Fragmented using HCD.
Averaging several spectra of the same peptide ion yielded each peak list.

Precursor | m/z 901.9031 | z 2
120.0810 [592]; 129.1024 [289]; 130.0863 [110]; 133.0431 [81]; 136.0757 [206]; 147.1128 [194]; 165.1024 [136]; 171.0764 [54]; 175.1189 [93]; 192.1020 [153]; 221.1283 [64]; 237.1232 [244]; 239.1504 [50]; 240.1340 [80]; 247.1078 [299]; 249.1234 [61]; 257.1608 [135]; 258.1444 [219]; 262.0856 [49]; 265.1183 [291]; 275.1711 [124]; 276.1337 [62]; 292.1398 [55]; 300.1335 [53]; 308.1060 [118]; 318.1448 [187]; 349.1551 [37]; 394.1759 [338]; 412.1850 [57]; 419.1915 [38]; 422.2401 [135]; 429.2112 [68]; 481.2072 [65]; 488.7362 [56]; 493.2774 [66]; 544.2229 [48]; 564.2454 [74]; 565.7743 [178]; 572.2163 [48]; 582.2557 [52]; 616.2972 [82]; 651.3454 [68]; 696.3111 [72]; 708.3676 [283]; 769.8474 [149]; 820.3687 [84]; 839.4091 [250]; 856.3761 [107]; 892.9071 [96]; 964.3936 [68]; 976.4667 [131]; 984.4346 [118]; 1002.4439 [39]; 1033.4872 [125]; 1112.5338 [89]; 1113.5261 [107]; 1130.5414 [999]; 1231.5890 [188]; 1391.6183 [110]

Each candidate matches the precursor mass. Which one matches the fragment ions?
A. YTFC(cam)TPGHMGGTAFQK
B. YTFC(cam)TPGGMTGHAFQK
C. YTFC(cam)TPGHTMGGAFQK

YTFC(cam)TPGHMGGTAFQK, option A.

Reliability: 0.99
Annotation: 1130.54 y11+, 120.08 F immonium, 394.18 b3-H2O+, 247.11 b2-H2O+, 265.12 b2+, 129.10 y1-H2O+, 708.37 y7+, 839.41 y8+, 237.12 a2+, 258.14 y2-NH3+, 136.08 Y immonium, 147.11 y1+, 1231.59 y12+, 565.77 y11++, 769.85 y14++, 422.24 y3+, 257.16 y2-H2O+, 976.47 y9+, 1033.49 y10+, 275.17 y2+, 308.11 internal FC(cam), 130.09 y1-NH3+, 1391.62 y13+, 1113.53 y11-H2O+ isotope, 1112.53 y11-H2O+, 820.37 y15++, 616.30 y12++, 133.04 C(cam) immonium, 696.31 y13++, 651.35 y6+, 964.39 b8+, 493.28 y4+, 221.13 internal TF-CO, 276.13 internal FQ, 249.12 internal TF, 412.19 b3+, 488.74 y9++, 292.14 internal PGH, 262.09 internal C(cam)T, 544.22 a4+, 572.22 b4+